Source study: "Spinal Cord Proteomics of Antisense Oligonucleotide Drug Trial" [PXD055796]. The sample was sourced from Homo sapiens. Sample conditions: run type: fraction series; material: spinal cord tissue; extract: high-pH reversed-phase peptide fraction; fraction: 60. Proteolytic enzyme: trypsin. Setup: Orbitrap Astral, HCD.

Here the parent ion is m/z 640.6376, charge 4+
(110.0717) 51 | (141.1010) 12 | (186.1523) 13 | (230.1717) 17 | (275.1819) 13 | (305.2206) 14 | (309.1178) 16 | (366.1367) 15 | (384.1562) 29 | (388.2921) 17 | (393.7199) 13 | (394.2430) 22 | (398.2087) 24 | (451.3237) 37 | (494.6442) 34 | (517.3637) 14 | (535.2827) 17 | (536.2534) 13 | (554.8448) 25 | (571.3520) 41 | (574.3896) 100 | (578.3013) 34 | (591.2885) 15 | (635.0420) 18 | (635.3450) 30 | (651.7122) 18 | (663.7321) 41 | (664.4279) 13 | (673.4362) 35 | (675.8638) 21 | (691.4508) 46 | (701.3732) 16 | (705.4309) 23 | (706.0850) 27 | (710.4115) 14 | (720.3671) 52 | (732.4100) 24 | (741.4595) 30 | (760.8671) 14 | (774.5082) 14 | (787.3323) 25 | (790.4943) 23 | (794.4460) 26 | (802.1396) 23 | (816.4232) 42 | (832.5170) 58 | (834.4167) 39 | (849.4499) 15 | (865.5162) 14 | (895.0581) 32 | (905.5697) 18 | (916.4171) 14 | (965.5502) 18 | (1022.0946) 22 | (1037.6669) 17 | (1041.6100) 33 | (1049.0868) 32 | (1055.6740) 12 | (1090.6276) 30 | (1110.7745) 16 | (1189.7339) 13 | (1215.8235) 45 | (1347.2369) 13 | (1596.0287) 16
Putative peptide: [TMTpro]-LVGMPYLHEVLK[TMTpro]PVISR - probable
Chemical formula: C107[13C]14H201N25[15N]4O28S; Calculated monoisotopic mass: 2558.5268 Da; Precursor mass error: -2.1 ppm; Share of listed intensity explained: 28%; Bond coverage: 7 of 16; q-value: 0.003; Protein's organism: Homo sapiens; Neutral mass: 2558.521 Da
Fragment matches:
ion	m/z
y5+	571.3520
y8+	1215.8235
y10++	741.4595
y10+++	494.6442
y15++	1022.0946
b2+	517.3637
b3+	574.3896
b4+	705.4309
b6+	965.5502
b12+++	663.7321
y9-NH3++	664.4279
internal EVLK[TMTpro]	774.5082
imm H	110.0717